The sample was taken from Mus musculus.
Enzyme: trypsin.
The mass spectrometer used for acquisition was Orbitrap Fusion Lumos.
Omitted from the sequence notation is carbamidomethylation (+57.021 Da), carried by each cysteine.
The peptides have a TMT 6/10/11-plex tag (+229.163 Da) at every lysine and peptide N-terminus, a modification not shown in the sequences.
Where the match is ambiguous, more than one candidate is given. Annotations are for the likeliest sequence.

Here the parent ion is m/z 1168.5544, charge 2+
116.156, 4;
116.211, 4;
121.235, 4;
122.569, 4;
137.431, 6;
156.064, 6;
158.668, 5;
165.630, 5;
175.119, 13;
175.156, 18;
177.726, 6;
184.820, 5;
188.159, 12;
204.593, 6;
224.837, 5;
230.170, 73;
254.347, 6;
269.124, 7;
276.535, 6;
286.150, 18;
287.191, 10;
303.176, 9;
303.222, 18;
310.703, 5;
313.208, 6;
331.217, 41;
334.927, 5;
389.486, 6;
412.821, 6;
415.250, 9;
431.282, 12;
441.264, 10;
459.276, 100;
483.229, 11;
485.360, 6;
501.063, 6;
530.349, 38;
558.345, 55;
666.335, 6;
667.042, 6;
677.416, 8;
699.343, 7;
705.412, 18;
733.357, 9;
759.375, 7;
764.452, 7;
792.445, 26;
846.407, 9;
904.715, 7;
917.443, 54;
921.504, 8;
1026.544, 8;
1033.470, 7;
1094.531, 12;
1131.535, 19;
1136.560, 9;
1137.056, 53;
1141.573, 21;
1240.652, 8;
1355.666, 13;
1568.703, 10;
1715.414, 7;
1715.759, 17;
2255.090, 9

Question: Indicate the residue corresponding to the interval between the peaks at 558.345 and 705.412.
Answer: That is a gap of 147.067, so it matches phenylalanine (F) (residue mass 147.068).

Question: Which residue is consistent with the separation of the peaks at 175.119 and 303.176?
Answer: Observed 128.057, residue mass 128.059, matched to glutamine (Q).

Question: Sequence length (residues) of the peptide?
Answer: Number of residues: 19.

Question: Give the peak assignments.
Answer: 175.12 -> y1 +R; 303.18 -> y2 +Q; 331.22 -> b1 +T; 459.28 -> b2 +Q; 558.35 -> b3 +V; 705.41 -> b4 +F; 792.45 -> b5 +S; 1026.54 -> b7 +FS; 1141.57 -> b8 +D; 1355.67 -> b10 +VD; 286.15 -> y2-NH3; 759.38 -> y7-CH4SO; 846.41 -> y8-CH4SO; 917.44 -> y9-CH4SO; 1131.54 -> y11-CH4SO; 441.26 -> b2-H2O; 921.50 -> b6-H2O; 303.22 -> a1; 431.28 -> a2; 530.35 -> a3; 677.42 -> a4; 764.45 -> a5; 1136.56 -> p-CH4SO++; 230.17 -> intact tag

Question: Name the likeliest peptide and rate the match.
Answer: TQVFSFSDVDASSATNM(ox)QR
Confidence in the match: 99%
Other possibilities: none found

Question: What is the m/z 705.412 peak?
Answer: m/z 705.412, ion b4, the first 4 residues (TQVF), charge 1+.

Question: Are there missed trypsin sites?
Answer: No missed cleavages.

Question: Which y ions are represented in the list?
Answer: y1 and y2.

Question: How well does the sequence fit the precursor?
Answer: The computed m/z is 1168.5549; the error is therefore -0.5 ppm.